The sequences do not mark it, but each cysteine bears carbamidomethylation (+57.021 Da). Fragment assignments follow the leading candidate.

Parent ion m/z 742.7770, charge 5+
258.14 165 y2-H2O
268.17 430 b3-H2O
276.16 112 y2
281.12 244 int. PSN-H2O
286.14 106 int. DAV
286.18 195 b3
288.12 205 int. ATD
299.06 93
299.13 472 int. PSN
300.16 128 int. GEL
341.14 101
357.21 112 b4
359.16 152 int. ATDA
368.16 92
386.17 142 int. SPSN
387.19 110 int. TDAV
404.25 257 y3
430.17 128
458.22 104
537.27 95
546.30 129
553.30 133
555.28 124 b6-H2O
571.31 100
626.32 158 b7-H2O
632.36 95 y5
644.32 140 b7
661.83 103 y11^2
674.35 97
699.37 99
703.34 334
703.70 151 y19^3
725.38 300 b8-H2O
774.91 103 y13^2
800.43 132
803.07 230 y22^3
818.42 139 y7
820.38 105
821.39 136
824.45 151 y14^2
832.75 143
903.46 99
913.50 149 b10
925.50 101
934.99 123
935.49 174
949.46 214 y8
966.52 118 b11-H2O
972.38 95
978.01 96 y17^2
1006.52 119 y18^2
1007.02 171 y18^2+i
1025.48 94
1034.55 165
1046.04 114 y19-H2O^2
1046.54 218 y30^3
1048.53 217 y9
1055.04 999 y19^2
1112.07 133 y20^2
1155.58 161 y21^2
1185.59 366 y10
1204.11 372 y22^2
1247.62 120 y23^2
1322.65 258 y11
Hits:
- ATLATDAVIGAMTSPSNPGSGYVLLHHVMGELDKEK | 0.99
Mods: none
Theoretical neutral mass: 3708.8491 Da
Bond coverage: 22 of 35
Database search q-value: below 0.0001
Protein: Pyridine nucleotide-disulfide oxidoreductase domain-containing protein 2 (pyroxd2, A0A8C4GTB2)
Location: 241-276
Protein's organism: Dicentrarchus labrax
Neutral mass: 3708.849 Da
Order not fixed by the main ion series: A1-L3, T5-D6, V8-G10, A11-T13, S20-Y22, G30-E31, L32-D33, E35-K36

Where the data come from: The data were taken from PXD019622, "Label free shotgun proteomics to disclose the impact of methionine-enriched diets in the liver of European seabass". In terms of species, the sample is from Dicentrarchus labrax. Recorded for this sample: material: liver; time: 85 days of feeding. Digestion: trypsin. For these measurements the instrument was Q Exactive.